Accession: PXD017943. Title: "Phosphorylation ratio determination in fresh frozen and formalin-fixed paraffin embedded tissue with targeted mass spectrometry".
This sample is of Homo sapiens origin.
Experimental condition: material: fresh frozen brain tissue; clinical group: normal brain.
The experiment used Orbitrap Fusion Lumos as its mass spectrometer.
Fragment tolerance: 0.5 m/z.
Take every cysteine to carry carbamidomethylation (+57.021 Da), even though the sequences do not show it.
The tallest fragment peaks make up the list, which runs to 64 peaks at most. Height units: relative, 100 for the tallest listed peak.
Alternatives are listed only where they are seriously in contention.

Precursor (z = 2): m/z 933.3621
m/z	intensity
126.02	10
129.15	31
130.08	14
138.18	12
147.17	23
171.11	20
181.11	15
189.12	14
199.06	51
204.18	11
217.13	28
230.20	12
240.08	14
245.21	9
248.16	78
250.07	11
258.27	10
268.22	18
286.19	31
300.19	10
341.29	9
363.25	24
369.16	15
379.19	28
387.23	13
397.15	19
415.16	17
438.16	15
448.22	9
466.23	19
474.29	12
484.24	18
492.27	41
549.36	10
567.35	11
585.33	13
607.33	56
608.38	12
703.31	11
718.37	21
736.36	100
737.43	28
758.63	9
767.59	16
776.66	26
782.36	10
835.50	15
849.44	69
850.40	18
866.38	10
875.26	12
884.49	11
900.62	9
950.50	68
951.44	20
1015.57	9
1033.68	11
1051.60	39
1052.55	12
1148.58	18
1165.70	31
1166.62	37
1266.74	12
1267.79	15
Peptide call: ESS[+79.9663]ESTNTTIEDEDTK
Match probability: 55%
Other possibilities: ESSES[+79.9663]TNTTIEDEDTK (confidence 35%); ES[+79.9663]SESTNTTIEDEDTK (confidence 5%)
The site of the modification is ambiguous.
Protein match: Calcium/calmodulin-dependent protein kinase type II subunit alpha (CAMK2A, Q9UQM7); Residues: 329-344; Species: Homo sapiens; Observed mass: 1864.710 Da
What each peak is for the first candidate:
y6 736.36
y2 248.16
y7 849.44
y8 950.50
y5 607.33
b2-H2O 199.06
y4 492.27
y9 1051.60
b3-H3PO4 286.19
y1-H2O 129.15
y10 1165.70
y6 isotope 737.43
b2 217.13
y3 363.25
y1 147.17
y6-H2O 718.37
y8 isotope 951.44
y7 isotope 850.40
y10-NH3 1148.58
b4-H3PO4 415.16
a2 189.12
y11 1266.74
y9 isotope 1052.55
y5 isotope 608.38
y4-H2O 474.29
y2-H2O 230.20
prec-H3PO4++ 884.49